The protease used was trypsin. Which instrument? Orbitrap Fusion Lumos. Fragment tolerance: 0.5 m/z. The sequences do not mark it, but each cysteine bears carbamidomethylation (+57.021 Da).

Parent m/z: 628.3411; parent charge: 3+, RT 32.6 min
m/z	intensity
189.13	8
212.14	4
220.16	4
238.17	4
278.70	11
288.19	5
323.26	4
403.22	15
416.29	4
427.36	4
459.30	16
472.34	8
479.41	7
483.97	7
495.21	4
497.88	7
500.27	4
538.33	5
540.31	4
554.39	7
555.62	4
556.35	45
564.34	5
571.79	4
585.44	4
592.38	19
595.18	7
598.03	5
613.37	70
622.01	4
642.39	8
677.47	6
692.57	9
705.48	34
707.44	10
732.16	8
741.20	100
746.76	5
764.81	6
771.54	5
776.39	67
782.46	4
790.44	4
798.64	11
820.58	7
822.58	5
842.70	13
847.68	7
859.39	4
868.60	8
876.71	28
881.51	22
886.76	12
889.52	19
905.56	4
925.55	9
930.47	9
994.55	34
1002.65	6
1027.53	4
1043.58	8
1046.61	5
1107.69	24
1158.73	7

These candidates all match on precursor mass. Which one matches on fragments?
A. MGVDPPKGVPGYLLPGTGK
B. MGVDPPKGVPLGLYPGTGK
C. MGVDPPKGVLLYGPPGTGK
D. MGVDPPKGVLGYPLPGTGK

Choice C (MGVDPPKGVLLYGPPGTGK). In terms of matched b and y ions, the counts are 16 for A, 17 for B, 24 for C and 19 for D.

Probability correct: 0.99
Fragment assignments:
b2: 189.13
y6^2: 278.70
b4: 403.22
y5: 459.30
b10^2: 497.88
b5: 500.27
y6-H2O: 538.33
b11^2: 554.39
y6: 556.35
y7: 613.37
y14^2: 692.57
b7-H2O: 707.44
y15^2: 741.20
y8: 776.39
b8: 782.46
y16^2: 798.64
y18^2: 876.71
b9: 881.51
y9: 889.52
b10: 994.55
y10: 1002.65
b11: 1107.69
y12: 1158.73